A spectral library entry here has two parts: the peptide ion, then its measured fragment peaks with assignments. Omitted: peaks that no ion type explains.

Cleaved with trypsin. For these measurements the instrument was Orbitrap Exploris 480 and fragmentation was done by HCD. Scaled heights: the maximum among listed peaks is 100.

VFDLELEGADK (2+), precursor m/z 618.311
102.055=13 <E immonium>
120.081=100 <F immonium>
129.102=35 <y1-H2O>
147.113=15 <y1>
201.123=20 <int DL-CO>
215.138=21 <int LE-CO>
219.148=75 <a2>
229.118=27 <int DL>
235.107=42 <int FD-CO>
243.134=10 <int LE>
247.143=22 <b2>
263.101=16 <int FD>
358.162=7 <int DLE>
362.171=27 <b3>
390.199=20 <y4>
519.240=15 <y5>
632.321=21 <y6>
761.365=31 <y7>
874.452=29 <y8>
989.475=100 <y9>
1136.544=28 <y10>
Reliability: 99%

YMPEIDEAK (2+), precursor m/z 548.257
102.055=6 <E immonium>
104.053=7 <M immonium>
129.102=14 <y1-H2O>
136.076=79 <Y immonium>
147.113=9 <y1>
201.123=13 <y2-NH3>
218.150=10 <y2>
267.116=68 <a2>
295.111=10 <b2>
401.202=49 <y7++>
455.214=7 <int PEID>
462.223=6 <y4>
575.304=15 <y5>
584.258=9 <int PEIDE>
655.296=6 <int PEIDEA>
704.345=14 <y6>
801.399=100 <y7>
Reliability: 99%